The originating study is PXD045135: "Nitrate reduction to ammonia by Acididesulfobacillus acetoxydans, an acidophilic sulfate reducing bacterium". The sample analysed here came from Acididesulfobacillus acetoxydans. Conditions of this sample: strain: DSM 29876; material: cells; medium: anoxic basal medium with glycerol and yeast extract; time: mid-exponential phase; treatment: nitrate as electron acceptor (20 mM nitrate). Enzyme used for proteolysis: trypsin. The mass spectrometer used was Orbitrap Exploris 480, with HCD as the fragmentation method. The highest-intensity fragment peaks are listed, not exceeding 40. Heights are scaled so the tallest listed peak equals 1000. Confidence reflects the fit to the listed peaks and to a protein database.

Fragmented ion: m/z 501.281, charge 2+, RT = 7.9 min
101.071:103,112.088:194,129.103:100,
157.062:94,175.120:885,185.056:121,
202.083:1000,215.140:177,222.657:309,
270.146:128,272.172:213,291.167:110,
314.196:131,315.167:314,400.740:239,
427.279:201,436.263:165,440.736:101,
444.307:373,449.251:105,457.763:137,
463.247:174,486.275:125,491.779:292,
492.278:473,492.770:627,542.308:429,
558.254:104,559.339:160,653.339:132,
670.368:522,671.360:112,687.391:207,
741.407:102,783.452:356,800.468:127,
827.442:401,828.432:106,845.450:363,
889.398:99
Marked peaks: 175.120 (y1 +R), 444.307 (y3 +IR), 559.339 (y4 +D), 687.391 (y5 +Q), 800.468 (y6 +L), 400.740 (y6^2+), 457.763 (y7^2+ +N), 202.083 (b2 +SN), 315.167 (b3 +L), 558.254 (b5 +QD), 827.442 (b7 +IR), 314.196 (y2-NH3), 427.279 (y3-NH3), 542.308 (y4-NH3), 670.368 (y5-NH3), 783.452 (y6-NH3), 449.251 (y7-NH3^2+), 185.056 (b2-NH3), 492.278 (p-H2O^2+), 492.770 (p-NH3^2+), 101.071 (immonium Q), 112.088 (immonium R-NH3)
ID: SNLQDIRR, probability 99%
Molecular formula: C40H72N16O14 | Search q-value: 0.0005 | Source protein: histidine kinase (DEACI_2520, A0A8S0X5Q2) | Location: 223-230 | Neutral mass: 1000.547 Da | Order taken from the database: I6-R7